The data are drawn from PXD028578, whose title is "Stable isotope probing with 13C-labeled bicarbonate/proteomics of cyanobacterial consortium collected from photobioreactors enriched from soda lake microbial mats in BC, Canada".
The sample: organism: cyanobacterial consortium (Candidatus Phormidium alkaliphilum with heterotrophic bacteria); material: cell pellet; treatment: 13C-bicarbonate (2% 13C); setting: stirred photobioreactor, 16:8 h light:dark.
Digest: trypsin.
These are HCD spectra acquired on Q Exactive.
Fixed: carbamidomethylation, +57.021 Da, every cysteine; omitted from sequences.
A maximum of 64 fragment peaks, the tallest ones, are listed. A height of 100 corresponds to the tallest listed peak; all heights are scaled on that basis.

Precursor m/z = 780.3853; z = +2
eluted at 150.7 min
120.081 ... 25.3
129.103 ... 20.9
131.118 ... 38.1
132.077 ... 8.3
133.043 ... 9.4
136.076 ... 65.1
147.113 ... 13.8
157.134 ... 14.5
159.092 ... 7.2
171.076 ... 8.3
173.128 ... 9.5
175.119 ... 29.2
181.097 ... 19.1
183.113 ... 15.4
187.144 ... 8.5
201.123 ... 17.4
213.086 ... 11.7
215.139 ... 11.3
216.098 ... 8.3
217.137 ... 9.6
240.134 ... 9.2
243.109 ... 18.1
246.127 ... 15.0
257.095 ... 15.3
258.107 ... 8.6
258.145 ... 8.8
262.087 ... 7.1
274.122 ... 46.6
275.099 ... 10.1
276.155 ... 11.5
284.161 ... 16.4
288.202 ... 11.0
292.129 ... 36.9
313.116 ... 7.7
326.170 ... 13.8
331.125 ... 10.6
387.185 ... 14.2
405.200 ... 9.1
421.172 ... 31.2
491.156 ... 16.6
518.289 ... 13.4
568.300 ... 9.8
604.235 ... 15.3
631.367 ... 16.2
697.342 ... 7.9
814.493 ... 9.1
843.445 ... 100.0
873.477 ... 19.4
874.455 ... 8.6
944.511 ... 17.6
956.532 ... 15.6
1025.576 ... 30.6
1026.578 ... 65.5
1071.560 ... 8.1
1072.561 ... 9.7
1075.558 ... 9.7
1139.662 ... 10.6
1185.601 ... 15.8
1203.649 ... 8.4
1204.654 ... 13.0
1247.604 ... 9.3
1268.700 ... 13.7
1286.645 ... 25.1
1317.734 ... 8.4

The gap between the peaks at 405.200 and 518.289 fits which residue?
Between the peaks lies a gap of 113.089, matching leucine or isoleucine (L/I), for which the residue mass is 113.084.

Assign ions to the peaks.
147.113 (y1), 276.155 (y2), 405.200 (y3), 518.289 (y4), 631.367 (y5), 843.445 (y7), 956.532 (y8), 1071.560 (y9), 1185.601 (y10), 1286.645 (y11), 274.122 (b2), 604.235 (b5), 129.103 (y1-H2O), 258.145 (y2-H2O), 387.185 (y3-H2O), 246.127 (a2), 313.116 (int TND-H2O), 326.170 (int DIP), 331.125 (int TND), 491.156 (int CTND), 568.300 (int PDILE), 697.342 (int PDILEE), 133.043 (imm. C(cam)), 1072.561 (y9 iso1)

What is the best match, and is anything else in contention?
* ICTNDIPDILEEK, probability 99%

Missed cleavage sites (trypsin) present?
Missed cleavages: none.

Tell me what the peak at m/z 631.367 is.
m/z 631.367 is assigned as y5, that is, the last 5 residues (ILEEK), charge 1+.

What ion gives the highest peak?
m/z 843.445 = y7; the last 7 residues (PDILEEK), charge 1+.